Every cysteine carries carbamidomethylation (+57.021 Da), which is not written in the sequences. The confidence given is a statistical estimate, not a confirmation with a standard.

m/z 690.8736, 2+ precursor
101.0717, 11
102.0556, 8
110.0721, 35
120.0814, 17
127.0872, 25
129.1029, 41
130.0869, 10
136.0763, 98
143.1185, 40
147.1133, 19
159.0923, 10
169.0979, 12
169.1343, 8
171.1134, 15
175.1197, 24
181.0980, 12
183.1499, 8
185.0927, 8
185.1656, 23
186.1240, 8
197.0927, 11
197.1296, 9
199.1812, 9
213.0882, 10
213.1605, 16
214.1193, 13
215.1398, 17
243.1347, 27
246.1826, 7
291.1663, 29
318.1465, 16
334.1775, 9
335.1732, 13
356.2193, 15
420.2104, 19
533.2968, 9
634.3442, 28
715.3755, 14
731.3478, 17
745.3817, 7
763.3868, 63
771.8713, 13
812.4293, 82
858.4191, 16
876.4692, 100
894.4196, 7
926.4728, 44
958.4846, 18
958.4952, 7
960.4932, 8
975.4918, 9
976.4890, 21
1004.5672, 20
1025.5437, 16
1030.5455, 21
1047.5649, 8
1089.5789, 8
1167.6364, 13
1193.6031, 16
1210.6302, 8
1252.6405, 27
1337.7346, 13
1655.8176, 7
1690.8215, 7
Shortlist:
1. GIYK[+43.0058]LETIEGSK [more likely than not, 65%]
2. GIYK[+43.0058]LETLEGSK [less likely, 25%]
Marked peaks (top candidate):
102.0556	imm. E
129.1029	y1-H2O
130.0869	y1-NH3
136.0763	imm. Y
143.1185	a2
147.1133	y1
171.1134	b2
291.1663	y3
334.1775	b3
420.2104	y4
533.2968	y5
634.3442	y6
745.3817	y7-H2O
763.3868	y7
876.4692	y8
1030.5455	y9-NH3
1047.5649	y9
1193.6031	y10-NH3
1210.6302	y10

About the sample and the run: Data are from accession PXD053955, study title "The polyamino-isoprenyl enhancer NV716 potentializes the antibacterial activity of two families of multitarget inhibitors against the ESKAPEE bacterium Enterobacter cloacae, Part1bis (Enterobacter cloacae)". Organism of origin: Enterobacter cloacae. Conditions of this sample: strain: ATCC 23355; material: cell lysate; extract: streptavidin enrichment of click-labelled proteins. Protease used: trypsin. The experiment used Q Exactive Plus as its mass spectrometer. Charge deconvolution was applied to those fragments whose charge was readable.